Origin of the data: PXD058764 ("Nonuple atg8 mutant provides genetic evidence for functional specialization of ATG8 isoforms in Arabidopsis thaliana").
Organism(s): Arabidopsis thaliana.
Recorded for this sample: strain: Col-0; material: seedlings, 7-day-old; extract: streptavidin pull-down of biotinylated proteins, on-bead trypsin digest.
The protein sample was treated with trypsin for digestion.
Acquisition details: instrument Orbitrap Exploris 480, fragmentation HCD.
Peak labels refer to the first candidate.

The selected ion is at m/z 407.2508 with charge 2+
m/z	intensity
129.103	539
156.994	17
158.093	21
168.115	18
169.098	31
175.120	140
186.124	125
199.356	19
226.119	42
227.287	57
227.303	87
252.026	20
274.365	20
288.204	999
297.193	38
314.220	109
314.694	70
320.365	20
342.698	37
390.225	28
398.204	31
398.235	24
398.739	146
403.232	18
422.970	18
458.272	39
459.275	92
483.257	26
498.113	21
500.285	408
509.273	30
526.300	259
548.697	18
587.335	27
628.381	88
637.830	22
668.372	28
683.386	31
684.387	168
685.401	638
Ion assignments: y1-NH3+ at 158.093; b2-H2O+ at 168.115; b2-NH3+ at 169.098; y1+ at 175.120; b2+ at 186.124; y2+ at 288.204; b3-NH3+ at 297.193; b3+ at 314.220; y5++ at 314.694; internal GKPD at 398.204; parent-NH3++ at 398.739; y3+ at 403.232; y4-NH3+ at 483.257; y4+ at 500.285; b5-NH3+ at 509.273; b5+ at 526.300; y5+ at 628.381; y6-NH3+ at 668.372; y6+ at 685.401
Proposed sequence: KGKPDLR (secure)
Formula: C35H64N12O10
Theoretical neutral mass: 812.4868 Da
Error: +0.3 ppm
Matched intensity: 71%
Bond coverage: 6 of 6
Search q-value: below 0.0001
Precursor neutral mass: 812.487 Da